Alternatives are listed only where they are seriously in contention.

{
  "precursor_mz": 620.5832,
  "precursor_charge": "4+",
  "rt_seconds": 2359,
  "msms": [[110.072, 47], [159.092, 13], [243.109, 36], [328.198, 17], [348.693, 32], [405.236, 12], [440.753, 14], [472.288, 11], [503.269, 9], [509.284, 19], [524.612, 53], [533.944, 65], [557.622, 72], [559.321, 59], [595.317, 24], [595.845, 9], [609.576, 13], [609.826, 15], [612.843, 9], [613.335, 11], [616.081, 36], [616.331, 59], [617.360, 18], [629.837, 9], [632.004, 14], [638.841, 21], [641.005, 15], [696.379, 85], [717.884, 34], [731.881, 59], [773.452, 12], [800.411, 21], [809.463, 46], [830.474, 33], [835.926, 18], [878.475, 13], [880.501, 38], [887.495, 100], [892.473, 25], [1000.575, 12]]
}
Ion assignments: 472.29 (y4) | 559.32 (y5 +S) | 696.38 (y6 +H) | 348.69 (y6^2) | 809.46 (y7 +L) | 405.24 (y7^2) | 880.50 (y8 +A) | 440.75 (y8^2) | 509.28 (y9^2 +H) | 503.27 (b10^2) | 638.84 (b13^2 +LGT) | 731.88 (b14^2 +W) | 800.41 (b15^2 +H) | 533.94 (b15^3) | 835.93 (b16^2 +A) | 557.62 (b16^3) | 892.47 (b17^2 +L) | 595.32 (b17^3) | 641.01 (b18^3 +H) | 629.84 (b13-H2O^2) | 616.08 (parent-H2O^4) | 616.33 (parent-NH3^4) | 110.07 (imm. H) | 159.09 (imm. W)
Interpretation: GPRRPSGPAELGTWHALHSVTPR, 0.90
Modified residues: none
Theoretical neutral mass: 2478.2993 Da
Precursor error: +1.8 ppm
Share of listed intensity explained: 67%
Cleavages seen: 8 of 22
Source protein: GAS2-like protein 1 (GAS2L1, Q99501)
Position in protein: 652-674
Neutral mass: 2478.304 Da

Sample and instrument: Origin (species): Homo sapiens. Protease: trypsin. Fragmentation method: HCD.